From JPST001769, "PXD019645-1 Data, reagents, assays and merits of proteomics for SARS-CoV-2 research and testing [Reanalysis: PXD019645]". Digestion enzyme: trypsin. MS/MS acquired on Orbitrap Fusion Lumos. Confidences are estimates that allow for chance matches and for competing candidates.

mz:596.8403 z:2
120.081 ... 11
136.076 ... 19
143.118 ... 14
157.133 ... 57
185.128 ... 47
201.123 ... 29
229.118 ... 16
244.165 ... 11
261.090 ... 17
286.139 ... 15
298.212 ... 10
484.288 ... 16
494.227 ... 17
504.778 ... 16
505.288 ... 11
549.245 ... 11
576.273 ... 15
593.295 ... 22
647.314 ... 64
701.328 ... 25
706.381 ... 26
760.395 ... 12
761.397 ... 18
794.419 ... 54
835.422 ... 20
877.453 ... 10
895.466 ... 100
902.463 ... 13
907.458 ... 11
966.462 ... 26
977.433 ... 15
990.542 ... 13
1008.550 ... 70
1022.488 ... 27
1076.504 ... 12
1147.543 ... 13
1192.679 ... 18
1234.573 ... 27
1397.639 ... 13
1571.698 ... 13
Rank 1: ALLTFYHVTK
How sure: probable, 90%
Next best: none in contention
Molecular formula: C58H89N13O14
Monoisotopic mass: 1191.6652 Da
Precursor error: +0.7 ppm
Matched intensity: 50%
Cleavages seen: 4 of 9
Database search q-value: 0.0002
Order taken from the database: A1-L2, F5-Y6, H7-K10
Fragment ions: 895.466 y7 | 1008.550 y8 | 157.133 a2 | 794.419 y6 | 185.128 b2 | 201.123 internal VT | 136.076 imm. Y | 1192.679 precursor | 504.778 y8 2+ | 484.288 y4 | 990.542 y8-H2O | 549.245 internal TFYH | 120.081 imm. F | 877.453 y7-H2O | 298.212 b3